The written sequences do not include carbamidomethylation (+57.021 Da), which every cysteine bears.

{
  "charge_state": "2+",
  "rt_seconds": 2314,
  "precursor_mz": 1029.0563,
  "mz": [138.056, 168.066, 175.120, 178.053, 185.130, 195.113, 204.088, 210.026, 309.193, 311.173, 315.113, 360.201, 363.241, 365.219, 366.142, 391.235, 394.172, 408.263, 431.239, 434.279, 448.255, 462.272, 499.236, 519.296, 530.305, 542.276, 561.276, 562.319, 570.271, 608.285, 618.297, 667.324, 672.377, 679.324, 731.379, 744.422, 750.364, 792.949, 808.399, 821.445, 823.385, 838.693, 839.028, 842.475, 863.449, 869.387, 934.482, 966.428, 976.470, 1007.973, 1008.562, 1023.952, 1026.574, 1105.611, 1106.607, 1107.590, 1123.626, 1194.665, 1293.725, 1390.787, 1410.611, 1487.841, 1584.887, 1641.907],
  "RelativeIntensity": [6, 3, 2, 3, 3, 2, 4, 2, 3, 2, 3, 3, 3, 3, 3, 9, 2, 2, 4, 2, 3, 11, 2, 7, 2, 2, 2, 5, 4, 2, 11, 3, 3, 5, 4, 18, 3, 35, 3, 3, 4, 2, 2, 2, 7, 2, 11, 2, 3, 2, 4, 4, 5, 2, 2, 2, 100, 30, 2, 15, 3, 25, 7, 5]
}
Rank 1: LAACGPPPVAPP(ox)AAVAAVAGGAR - likely
Marked peaks:
y1	175.120
b2	185.130
internal PP	195.113
internal CGP	315.113
y4	360.201
internal PPVA	365.219
internal PPPV	391.235
y5	431.239
internal PPPVA	462.272
y6	530.305
a6	542.276
y13²⁺	562.319
b6	570.271
b7	667.324
y8	672.377
y17²⁺	744.422
y18²⁺	792.949
y10	842.475
b9	863.449
b10	934.482
y12	1026.574
y13-NH3	1106.607
y13	1123.626
y14	1194.665
y15	1293.725
y16	1390.787
y17	1487.841
y18	1584.887
y19	1641.907

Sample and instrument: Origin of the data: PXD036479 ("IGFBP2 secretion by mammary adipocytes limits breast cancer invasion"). Taxon: Homo sapiens. Sample conditions: material: conditioned medium; extract: GFP-trap immunoprecipitation after DTBP cross-linking. Protein cleavage by trypsin. Mass spectrometer Q Exactive HF, fragmentation HCD.